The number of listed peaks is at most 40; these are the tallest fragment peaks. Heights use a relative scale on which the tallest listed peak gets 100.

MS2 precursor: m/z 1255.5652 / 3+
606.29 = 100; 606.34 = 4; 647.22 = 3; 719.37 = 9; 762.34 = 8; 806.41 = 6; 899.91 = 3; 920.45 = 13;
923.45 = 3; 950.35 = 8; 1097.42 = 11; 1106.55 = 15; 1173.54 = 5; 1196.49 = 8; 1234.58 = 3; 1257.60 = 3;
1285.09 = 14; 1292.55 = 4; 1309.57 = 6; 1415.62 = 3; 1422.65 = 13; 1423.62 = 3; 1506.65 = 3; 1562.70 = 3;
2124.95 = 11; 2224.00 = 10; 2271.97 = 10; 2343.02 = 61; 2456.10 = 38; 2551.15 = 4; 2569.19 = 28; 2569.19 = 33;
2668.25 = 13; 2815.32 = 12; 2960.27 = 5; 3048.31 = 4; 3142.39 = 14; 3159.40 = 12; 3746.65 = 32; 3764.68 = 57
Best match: GSDNDASMTAFVLIAM[Oxidation]QEASSVC[Carbamidomethyl]EQSVNSLPGSM[Oxidation]AK
P(correct): 0.90
Not ruled out: -
Mods: oxidation on M16, carbamidomethylation on C23 and oxidation on M34; Formula: C153H250N42O60S4; Calculated monoisotopic mass: 3763.6685 Da; Precursor error: +1.4 ppm; Explained intensity: 84%; Cleavages seen: 14 of 35; Neutral mass: 3763.674 Da; Residues the ladder does not order: G1-S7, M8-A10, Q17-V22, C23-Q25, S26-V27, P31-K36
Peak identities: 606.29: y6+, 2343.02: y22+, 3764.68: p+, 2456.10: y23+, 2569.19: y24+, 1106.55: y11+, 3142.39: b30-NH3+, 1285.09: y24++, 1422.65: b14+, 2668.25: y25+, 920.45: y9+, 3159.40: b30+, 2815.32: y26+, 1097.42: b11+, 2124.95: y20+, 2271.97: y21+, 2224.00: b22-H2O+, 719.37: y7+, 950.35: b10+, 1196.49: b12+, 762.34: y14++, 806.41: y8+, 1309.57: b13+, 1292.55: b13-NH3+, 2551.15: y24-H2O+, 647.22: b7+, 1506.65: y14-NH3+

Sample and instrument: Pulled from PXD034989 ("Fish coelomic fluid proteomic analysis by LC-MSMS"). Protease: trypsin. The experiment used timsTOF Pro as its mass spectrometer.